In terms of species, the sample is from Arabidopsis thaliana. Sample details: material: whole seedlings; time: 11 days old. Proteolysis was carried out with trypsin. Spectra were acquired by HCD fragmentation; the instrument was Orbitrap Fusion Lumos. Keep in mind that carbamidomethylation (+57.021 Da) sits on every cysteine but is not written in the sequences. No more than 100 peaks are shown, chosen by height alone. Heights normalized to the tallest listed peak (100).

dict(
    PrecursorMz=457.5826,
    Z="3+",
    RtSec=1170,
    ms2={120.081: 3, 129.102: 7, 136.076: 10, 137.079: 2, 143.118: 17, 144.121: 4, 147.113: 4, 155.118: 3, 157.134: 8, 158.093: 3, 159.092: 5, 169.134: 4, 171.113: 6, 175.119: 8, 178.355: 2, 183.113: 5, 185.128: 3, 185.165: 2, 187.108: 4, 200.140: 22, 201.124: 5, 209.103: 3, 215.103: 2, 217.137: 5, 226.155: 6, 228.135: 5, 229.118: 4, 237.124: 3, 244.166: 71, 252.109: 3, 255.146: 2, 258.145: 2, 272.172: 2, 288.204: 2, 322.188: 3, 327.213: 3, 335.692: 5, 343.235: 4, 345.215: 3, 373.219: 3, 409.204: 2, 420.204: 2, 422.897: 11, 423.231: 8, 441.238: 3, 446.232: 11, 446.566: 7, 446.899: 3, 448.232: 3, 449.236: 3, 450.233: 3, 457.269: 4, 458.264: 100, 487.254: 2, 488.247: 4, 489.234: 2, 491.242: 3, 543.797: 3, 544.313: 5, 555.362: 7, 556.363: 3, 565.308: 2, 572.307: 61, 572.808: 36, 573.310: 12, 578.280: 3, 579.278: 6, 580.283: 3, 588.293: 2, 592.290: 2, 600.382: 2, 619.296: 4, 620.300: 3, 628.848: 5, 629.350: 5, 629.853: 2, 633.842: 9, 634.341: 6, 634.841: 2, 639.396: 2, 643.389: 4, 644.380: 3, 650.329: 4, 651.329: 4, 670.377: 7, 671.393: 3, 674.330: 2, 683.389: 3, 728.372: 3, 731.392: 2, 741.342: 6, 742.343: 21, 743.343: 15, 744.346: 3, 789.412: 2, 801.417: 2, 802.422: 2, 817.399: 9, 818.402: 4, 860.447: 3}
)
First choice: NLGLRPGATANMR (prob. 0.99)
Modifications: none; Elemental formula: C56H99N21O17S; Monoisotopic mass: 1369.7249 Da; Precursor mass error: +0.8 ppm; Share of listed intensity explained: 27%; Bonds covered: 9 of 12; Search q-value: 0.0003; Order taken from the database: P6-A8, N11-M12
Ion assignments: y1-NH3+ at 158.093 | y1+ at 175.119 | a2+ at 200.140 | b2+ at 228.135 | internal-GLR at 327.213 | y8++ at 409.204 | y3+ at 420.204 | y9++ at 487.254 | y4+ at 491.242 | y10++ at 543.797 | y11++ at 572.307 | y11++ M+1 at 572.808 | y11++ M+2 at 573.310 | y5+ at 592.290 | y12++ at 628.848 | y12++ M+1 at 629.350 | y12++ M+2 at 629.853 | y8+ at 817.399 | y8+ M+1 at 818.402